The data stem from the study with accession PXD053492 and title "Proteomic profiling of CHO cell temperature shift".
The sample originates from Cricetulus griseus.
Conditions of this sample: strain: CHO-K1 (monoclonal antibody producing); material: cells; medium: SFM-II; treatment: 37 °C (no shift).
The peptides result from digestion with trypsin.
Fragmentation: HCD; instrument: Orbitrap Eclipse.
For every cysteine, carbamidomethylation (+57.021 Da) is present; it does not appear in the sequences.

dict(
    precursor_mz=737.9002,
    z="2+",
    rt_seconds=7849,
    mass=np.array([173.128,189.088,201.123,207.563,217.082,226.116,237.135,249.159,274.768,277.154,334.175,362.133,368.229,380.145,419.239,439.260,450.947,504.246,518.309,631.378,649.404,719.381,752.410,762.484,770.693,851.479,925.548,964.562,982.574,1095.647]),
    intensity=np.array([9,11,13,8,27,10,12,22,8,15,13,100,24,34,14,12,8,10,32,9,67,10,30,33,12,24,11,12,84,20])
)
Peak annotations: 368.229 is y3, 439.260 is y4, 649.404 is y6, 762.484 is y7, 925.548 is y8, 982.574 is y9, 1095.647 is y10, 217.082 is b2, 380.145 is b3, 362.133 is b3-H2O, 189.088 is a2, 237.135 is internal HV, 249.159 is internal YI-CO, 277.154 is internal YI, 334.175 is internal YIG, 419.239 is internal PLAH, 518.309 is internal PLAHV
Peptide: DTYIGYLPLAHVL
Posterior probability: 99%
Runners-up: none found
Mods: none
Elemental formula: C71H107N15O19
Calculated mass: 1473.7868 Da
Bonds covered: 8 of 12
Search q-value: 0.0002
Neutral mass: 1473.786 Da
Peptide ends: one end was not made by the enzyme